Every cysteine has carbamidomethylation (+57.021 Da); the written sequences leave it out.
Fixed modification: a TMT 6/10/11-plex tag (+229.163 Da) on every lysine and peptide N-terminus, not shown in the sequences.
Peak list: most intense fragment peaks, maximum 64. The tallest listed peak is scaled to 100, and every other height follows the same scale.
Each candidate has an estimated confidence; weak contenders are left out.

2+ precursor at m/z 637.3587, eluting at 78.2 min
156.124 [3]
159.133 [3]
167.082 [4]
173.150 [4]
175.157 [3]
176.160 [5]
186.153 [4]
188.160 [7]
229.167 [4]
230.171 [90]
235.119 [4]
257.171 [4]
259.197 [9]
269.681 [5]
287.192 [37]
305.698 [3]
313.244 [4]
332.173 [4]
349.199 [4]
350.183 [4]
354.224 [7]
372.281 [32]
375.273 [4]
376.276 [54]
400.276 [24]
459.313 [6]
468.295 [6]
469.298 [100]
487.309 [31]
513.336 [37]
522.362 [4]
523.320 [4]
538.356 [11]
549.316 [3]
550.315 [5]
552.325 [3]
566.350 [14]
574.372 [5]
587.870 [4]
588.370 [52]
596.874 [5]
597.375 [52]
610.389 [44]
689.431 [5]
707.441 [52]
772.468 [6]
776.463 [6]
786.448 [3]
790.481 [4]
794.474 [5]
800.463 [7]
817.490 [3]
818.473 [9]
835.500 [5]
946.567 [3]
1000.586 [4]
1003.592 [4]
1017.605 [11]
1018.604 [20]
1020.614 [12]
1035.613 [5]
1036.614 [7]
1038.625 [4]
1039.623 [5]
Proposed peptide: GLS[Phospho]PPHK, 0.99
Chemical formula: C49[13C]8H95N12[15N]2O16P
Mass error: +2.5 ppm
Bond coverage: 6 of 6
Observed mass: 1272.703 Da
Order not fixed by the main ion series: none
Interpreted peaks:
156.124 [3] (?)
159.133 [3] (?)
167.082 [4] (?)
173.150 [4] (?)
175.157 [3] (?)
176.160 [5] (?)
186.153 [4] (?)
188.160 [7] (?)
229.167 [4] (?)
230.171 [90] (whole tag)
235.119 [4] (int PH)
257.171 [4] (?)
259.197 [9] (a1)
269.681 [5] (?)
287.192 [37] (b1)
305.698 [3] (?)
313.244 [4] (?)
332.173 [4] (int PPH)
349.199 [4] (?)
350.183 [4] (?)
354.224 [7] (y4^2+)
372.281 [32] (a2)
375.273 [4] (?)
376.276 [54] (y1)
400.276 [24] (b2)
459.313 [6] (?)
468.295 [6] (?)
469.298 [100] (b3-H3PO4)
487.309 [31] (?)
513.336 [37] (y2)
522.362 [4] (?)
523.320 [4] (?)
538.356 [11] (?)
549.316 [3] (?)
550.315 [5] (?)
552.325 [3] (?)
566.350 [14] (b4-H3PO4)
574.372 [5] (?)
587.870 [4] (?)
588.370 [52] (p-H3PO4^2+)
596.874 [5] (?)
597.375 [52] (?)
610.389 [44] (y3)
689.431 [5] (y4-H2O)
707.441 [52] (y4)
772.468 [6] (?)
776.463 [6] (y5-H3PO4)
786.448 [3] (?)
790.481 [4] (?)
794.474 [5] (?)
800.463 [7] (b6-H3PO4)
817.490 [3] (?)
818.473 [9] (?)
835.500 [5] (?)
946.567 [3] (?)
1000.586 [4] (?)
1003.592 [4] (?)
1017.605 [11] (?)
1018.604 [20] (?)
1020.614 [12] (?)
1035.613 [5] (?)
1036.614 [7] (?)
1038.625 [4] (?)
1039.623 [5] (?)

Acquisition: The sample was prepared from Mus musculus. Neurons lysed in SDS buffer with phosphatase inhibitors, lyophilized, trypsin digested, TMT10plex labelled, pooled, phosphopeptide enriched, fractionated by hydrophilic ion chromatography, analysed by nano LC-MS/MS on a Q Exactive. The sample: material: cultured cortical neurons; time: 14-15 days in vitro; medium: Basal Medium Eagle with B-27, FBS, glucose, L-glutamine; extract: phosphopeptide enrichment; mixed conditions: control vector (channels 126-128C) and Slk knockdown shRNA (channels 129N-131). Proteins were subjected to digestion with trypsin. Acquisition: HCD on Q Exactive.